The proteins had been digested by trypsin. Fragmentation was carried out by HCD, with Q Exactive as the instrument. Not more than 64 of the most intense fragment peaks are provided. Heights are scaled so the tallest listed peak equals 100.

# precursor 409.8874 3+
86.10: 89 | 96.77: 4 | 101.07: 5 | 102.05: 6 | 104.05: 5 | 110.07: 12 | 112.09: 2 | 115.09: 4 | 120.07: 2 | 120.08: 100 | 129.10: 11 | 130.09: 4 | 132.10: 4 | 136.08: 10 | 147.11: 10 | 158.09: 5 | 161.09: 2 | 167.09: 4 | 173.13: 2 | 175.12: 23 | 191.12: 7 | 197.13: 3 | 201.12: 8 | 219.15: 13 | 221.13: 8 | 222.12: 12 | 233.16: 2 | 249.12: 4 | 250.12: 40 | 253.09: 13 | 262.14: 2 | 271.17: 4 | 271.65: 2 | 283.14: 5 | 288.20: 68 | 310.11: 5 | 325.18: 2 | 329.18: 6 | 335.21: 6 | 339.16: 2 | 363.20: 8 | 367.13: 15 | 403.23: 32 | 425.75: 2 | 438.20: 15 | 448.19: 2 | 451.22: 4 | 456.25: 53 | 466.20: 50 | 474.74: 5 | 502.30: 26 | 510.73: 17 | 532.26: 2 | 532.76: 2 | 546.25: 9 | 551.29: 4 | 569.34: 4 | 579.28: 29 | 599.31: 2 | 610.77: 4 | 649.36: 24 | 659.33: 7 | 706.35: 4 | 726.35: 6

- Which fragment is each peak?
  175.12 is y1+ +R, 288.20 is y2+ +L, 403.23 is y3+ +D, 502.30 is y4+ +V, 649.36 is y5+ +F, 325.18 is y5++, 253.09 is b2+ +DH, 310.11 is b3+ +G, 367.13 is b4+ +G, 466.20 is b5+ +V, 579.28 is b6+ +I, 726.35 is b7+ +F, 158.09 is y1-NH3+, 271.17 is y2-NH3+, 448.19 is b5-H2O+, 438.20 is a5+, 551.29 is a6+, 86.10 is imm L/I, 110.07 is imm H, 112.09 is imm R-NH3, 120.08 is imm F

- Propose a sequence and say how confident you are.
  * DHGGVIFVDLR, probability 0.99

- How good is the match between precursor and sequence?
  The error is -0.3 ppm relative to the theoretical m/z of 409.8875.

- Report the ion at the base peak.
  m/z 120.08 is identified as imm F, representing the immonium ion of phenylalanine.